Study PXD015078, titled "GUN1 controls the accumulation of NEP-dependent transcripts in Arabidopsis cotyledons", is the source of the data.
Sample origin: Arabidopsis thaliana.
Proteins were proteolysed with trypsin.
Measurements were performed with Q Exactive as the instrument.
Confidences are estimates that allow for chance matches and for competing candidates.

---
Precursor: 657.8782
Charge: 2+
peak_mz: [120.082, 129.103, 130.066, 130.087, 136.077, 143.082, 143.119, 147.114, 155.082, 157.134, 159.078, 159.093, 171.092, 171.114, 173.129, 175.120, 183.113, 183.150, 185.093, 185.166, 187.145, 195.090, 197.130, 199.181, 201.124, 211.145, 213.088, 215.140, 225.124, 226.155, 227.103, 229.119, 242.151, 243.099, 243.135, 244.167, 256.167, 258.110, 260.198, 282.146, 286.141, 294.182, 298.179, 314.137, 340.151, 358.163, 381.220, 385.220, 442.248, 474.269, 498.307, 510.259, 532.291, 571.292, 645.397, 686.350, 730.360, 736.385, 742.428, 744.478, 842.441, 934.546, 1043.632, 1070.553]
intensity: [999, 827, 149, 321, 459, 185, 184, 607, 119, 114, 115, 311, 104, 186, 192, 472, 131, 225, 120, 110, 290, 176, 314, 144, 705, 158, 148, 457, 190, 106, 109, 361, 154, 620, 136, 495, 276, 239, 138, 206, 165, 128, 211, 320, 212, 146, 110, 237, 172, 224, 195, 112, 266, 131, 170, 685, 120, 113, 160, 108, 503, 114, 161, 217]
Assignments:
y1	147.114
y2	294.182
y3	381.220
y4	510.259
b3	385.220
b4	498.307
b5^2+	298.179
b8	934.546
y1-H2O	129.103
y1-NH3	130.087
imm(F)	120.082
Possible sequences:
- RIDLPPLESFK - confident
Molecular formula: C61H99N15O17; Precursor mass error: +5.7 ppm; Matched intensity: 24%; Measured neutral mass: 1313.742 Da